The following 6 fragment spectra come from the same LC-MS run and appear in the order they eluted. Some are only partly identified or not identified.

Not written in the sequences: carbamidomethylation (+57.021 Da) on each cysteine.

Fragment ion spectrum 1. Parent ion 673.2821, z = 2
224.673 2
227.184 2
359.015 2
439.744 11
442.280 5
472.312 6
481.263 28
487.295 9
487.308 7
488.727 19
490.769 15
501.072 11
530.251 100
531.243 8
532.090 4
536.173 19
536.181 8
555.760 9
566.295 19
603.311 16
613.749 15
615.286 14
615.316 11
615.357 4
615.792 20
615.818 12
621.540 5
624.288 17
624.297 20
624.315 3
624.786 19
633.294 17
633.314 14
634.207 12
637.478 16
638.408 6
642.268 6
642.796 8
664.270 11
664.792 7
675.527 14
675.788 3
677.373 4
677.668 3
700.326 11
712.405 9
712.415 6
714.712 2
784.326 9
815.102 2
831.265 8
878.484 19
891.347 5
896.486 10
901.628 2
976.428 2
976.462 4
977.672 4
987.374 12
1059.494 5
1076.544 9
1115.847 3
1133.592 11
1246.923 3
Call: TST[+79.9663]PS[+79.9663]PQPSKR [very high, 98%]
Fragment ions:
- 439.744: y8-H3PO4++
- 487.295: y4+
- 488.727: y8++
- 530.251: y9-H3PO4++
- 536.173: b5-H3PO4+
- 613.749: y10-H2O++
- 615.357: y5+
- 624.297: precursor-H3PO4++
- 664.270: precursor-H2O++
- 712.415: y6+
- 878.484: y8-H3PO4+
- 976.462: y8+
- 1059.494: y9-H3PO4+

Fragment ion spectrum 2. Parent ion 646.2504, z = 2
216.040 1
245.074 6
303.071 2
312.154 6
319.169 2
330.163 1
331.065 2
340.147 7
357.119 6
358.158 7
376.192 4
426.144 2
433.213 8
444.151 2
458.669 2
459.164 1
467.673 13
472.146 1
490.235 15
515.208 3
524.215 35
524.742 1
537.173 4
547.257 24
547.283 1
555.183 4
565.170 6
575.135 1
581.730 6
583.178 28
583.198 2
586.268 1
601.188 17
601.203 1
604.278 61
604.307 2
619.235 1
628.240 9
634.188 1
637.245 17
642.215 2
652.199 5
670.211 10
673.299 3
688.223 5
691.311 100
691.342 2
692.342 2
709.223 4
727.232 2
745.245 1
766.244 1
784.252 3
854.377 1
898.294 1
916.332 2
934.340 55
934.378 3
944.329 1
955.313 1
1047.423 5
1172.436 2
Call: EDIY[+79.9663]SGGGGGGSR [very high, 99%]
Fragment ions:
- 216.040: Y(ph) immonium
- 245.074: b2+
- 303.071: internal Y[+79.9663]S-CO
- 319.169: y3+
- 330.163: a3+
- 331.065: internal Y[+79.9663]S
- 340.147: b3-H2O+
- 357.119: internal IY[+79.9663]
- 358.158: b3+
- 376.192: y4+
- 426.144: internal IY[+79.9663]S-H2O
- 433.213: y5+
- 444.151: internal IY[+79.9663]S
- 458.669: y10-H2O++
- 459.164: y10-NH3++
- 467.673: y10++
- 472.146: internal DIY[+79.9663]
- 490.235: y6+
- 515.208: y11-H2O++
- 524.215: y11++
- 547.257: y7+
- 581.730: y12++
- 583.178: b4-H2O+
- 586.268: y8-H2O+
- 601.188: b4+
- 604.278: y8+
- 637.245: precursor-H2O++
- 670.211: b5-H2O+
- 673.299: y9-H2O+
- 688.223: b5+
- 691.311: y9+
- 727.232: b6-H2O+
- 745.245: b6+
- 784.252: b7-H2O+
- 898.294: b9-H2O+
- 916.332: y10-H2O+
- 934.340: y10+
- 955.313: b10-H2O+
- 1047.423: y11+

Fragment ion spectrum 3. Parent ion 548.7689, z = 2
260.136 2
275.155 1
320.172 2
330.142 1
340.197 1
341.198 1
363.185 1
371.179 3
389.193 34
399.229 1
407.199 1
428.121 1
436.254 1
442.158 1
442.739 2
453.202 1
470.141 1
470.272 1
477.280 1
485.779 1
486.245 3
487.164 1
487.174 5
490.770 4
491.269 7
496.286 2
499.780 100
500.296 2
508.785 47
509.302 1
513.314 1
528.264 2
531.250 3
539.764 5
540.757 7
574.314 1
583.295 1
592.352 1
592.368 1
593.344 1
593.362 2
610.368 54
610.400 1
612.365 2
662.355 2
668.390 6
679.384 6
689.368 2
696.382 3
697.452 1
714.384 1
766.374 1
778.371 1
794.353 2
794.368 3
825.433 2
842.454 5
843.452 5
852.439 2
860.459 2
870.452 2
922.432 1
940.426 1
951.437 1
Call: RYS[+79.9663]PPIQR [very high, 99%]
Fragment ions:
- 320.172: b2+
- 340.197: y6-H3PO4++
- 389.193: y6++
- 399.229: y3-NH3+
- 428.121: internal YS[+79.9663]P
- 436.254: internal PPIQ
- 453.202: b7-NH3++
- 470.141: b3-NH3+
- 486.245: b4-H3PO4+
- 487.174: b3+
- 496.286: y4-NH3+
- 499.780: precursor-H3PO4++
- 513.314: y4+
- 539.764: precursor-H2O++
- 583.295: b5-H3PO4+
- 593.344: y5-NH3+
- 610.368: y5+
- 679.384: y6-H3PO4+
- 696.382: b6-H3PO4+
- 794.353: b6+
- 842.454: y7-H3PO4+
- 922.432: b7+
- 940.426: y7+

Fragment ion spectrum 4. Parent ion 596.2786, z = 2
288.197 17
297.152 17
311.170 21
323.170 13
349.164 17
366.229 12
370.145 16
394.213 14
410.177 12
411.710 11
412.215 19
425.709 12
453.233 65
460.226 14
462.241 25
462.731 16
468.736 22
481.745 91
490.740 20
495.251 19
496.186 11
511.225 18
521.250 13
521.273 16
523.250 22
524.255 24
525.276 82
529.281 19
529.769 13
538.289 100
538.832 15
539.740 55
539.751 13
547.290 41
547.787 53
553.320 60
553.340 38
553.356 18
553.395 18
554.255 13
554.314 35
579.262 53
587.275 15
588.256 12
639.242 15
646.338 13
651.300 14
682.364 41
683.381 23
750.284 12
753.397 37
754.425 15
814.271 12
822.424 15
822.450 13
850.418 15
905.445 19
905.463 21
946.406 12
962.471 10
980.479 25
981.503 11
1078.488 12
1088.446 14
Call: LGTS[+79.9663]AEGAHLR [very high, 98%]
Fragment ions:
- 411.710: y8-H3PO4++
- 412.215: b5-H3PO4+
- 460.226: b10-H3PO4++
- 462.241: y9-H3PO4++
- 490.740: y10-H3PO4++
- 511.225: y9++
- 539.740: y10++
- 547.290: precursor-H3PO4++
- 547.787: precursor-H3PO4++ iso1
- 553.320: y5+
- 587.275: precursor-H2O++
- 639.242: b6+
- 682.364: y6+
- 753.397: y7+
- 822.424: y8-H3PO4+
- 980.479: y10-H3PO4+
- 1078.488: y10+

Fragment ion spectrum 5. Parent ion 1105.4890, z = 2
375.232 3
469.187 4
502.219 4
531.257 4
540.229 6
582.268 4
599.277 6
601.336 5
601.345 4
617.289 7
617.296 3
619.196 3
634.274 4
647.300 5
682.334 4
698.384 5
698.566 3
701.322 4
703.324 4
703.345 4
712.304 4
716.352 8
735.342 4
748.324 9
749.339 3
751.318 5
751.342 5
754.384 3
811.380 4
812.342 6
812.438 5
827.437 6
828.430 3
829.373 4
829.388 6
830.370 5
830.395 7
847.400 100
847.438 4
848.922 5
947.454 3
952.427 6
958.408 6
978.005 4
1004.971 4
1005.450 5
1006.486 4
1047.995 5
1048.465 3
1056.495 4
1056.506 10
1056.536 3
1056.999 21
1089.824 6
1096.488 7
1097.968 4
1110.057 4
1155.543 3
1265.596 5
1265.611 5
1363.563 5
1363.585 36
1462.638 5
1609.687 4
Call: NSSQSLMVPQSGS[+79.9663]PEPESIR [moderate, 80%]; else NSSQSLMVPQS[+79.9663]GSPEPESIR [very low, 10%]
Positional isomers that this scan does not fully resolve.
Fragment ions, assuming the first:
- 375.232: y3+
- 540.229: internal PEPES
- 599.277: b6-H2O+
- 601.336: y5+
- 617.289: b6+
- 748.324: b7+
- 827.437: y7+
- 829.388: b8-H2O+
- 830.370: b8-NH3+
- 847.400: b8+
- 952.427: y17-H2O++
- 1004.971: y18++
- 1048.465: y19++
- 1056.506: precursor-H3PO4++
- 1056.999: precursor-H3PO4++ iso1
- 1096.488: precursor-H2O++
- 1265.611: y12-H3PO4+
- 1363.585: y12+
- 1462.638: y13+
- 1609.687: b15+

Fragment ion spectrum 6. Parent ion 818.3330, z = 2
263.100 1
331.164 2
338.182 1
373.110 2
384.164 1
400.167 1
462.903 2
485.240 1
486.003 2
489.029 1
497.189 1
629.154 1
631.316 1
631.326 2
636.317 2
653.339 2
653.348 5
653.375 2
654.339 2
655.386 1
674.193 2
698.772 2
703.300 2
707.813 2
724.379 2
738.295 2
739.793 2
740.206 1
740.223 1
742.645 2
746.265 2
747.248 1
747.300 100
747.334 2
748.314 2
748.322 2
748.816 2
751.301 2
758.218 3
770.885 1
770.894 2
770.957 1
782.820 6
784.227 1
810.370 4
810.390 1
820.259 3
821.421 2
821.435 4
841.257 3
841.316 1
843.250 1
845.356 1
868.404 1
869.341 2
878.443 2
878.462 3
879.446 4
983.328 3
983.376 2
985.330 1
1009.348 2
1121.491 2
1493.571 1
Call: AAPCDY[+79.9663]GPAPAFYR [very high, 99%]
Fragment ions:
- 338.182: y2+
- 400.167: b4+
- 497.189: b5-H2O+
- 636.317: y5-NH3+
- 653.339: y5+
- 698.772: y11++
- 724.379: y6+
- 738.295: y12-H2O++
- 740.206: b6-H2O+
- 747.300: y12++
- 758.218: b6+
- 782.820: y13++
- 821.435: y7+
- 878.443: y8+
- 983.328: b9+
- 1121.491: y9+
- 1493.571: y12+

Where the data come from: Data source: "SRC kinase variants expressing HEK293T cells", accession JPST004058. The sample was obtained from Homo sapiens. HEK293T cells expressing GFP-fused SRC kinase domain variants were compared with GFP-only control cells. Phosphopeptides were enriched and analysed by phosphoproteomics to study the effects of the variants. Sample details: strain: HEK293T; material: cell lysate; extract: TiO2 phosphopeptide enrichment. Proteolysis was carried out with trypsin.